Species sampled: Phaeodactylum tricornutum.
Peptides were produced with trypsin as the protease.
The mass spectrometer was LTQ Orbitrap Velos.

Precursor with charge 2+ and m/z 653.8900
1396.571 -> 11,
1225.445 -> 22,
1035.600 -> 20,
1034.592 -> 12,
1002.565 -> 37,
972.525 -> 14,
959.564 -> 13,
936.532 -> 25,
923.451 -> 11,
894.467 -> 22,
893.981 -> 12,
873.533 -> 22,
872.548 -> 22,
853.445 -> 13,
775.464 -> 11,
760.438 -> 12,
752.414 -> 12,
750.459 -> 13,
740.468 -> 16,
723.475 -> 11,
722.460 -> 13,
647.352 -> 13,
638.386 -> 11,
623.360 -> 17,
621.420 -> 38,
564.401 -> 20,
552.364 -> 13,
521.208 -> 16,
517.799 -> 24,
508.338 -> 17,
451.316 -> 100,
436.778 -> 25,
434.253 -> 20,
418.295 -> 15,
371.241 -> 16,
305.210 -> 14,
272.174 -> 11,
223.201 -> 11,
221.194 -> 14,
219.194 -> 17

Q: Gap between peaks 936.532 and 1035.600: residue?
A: Observed difference: 99.068. Matching residue: valine (V). Residue mass: 99.068.

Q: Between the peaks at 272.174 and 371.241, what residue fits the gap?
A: The distance between the peaks is 99.067, which fits the residue mass of valine (V), 99.068.

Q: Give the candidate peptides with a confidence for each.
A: (itraq8)-ELLFEVPR - almost certain

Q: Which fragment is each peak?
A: 272.174 (y2), 371.241 (y3), 647.352 (y5), 760.438 (y6), 873.533 (y7), 434.253 (b1), 936.532 (b5), 1035.600 (b6)